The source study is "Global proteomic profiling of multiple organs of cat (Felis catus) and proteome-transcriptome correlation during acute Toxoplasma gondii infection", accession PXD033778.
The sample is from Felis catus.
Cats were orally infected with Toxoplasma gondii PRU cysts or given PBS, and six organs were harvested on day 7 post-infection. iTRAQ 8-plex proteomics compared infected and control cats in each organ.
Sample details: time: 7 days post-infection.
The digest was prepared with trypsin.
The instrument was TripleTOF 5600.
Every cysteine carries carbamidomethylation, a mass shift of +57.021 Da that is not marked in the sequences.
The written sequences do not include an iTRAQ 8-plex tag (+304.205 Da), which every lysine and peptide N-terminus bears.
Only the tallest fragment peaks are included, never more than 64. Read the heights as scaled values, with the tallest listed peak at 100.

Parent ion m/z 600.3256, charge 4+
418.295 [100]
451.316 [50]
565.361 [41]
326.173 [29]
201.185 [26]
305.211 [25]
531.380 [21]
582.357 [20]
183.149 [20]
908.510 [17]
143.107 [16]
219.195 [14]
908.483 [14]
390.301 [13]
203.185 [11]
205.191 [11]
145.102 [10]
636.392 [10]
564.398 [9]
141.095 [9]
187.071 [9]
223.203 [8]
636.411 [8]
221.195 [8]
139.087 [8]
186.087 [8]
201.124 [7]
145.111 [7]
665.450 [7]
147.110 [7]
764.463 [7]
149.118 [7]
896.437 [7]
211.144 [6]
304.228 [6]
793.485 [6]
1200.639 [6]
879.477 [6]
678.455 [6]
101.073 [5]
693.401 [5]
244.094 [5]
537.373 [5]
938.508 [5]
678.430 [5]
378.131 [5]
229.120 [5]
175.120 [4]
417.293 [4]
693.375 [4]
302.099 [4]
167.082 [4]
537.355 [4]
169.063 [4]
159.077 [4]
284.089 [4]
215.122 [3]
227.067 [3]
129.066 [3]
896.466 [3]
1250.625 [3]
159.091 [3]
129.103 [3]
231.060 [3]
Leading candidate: IFAQDGEGQPIDIQMK
Conf.: 99%
Other possibilities: none
Formula: C92[13C]14H172N26[15N]2O32S
Theoretical neutral mass: 2397.2824 Da
Error: -3.8 ppm
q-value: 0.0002
Taxon: Felis catus
Order not fixed by the main ion series: A3-Q4, G6-Q9, P10-Q14
Peak labels: 451.316 is y1+ +K, 582.357 is y2+ +M, 418.295 is b1+ +I, 565.361 is b2+ +F, 764.463 is b4+ +AQ, 879.477 is b5+ +D, 1250.625 is b9+, 390.301 is a1+, 537.373 is a2+, 244.094 is int. GEG, 302.099 is int. DGE, 305.211 is intact tag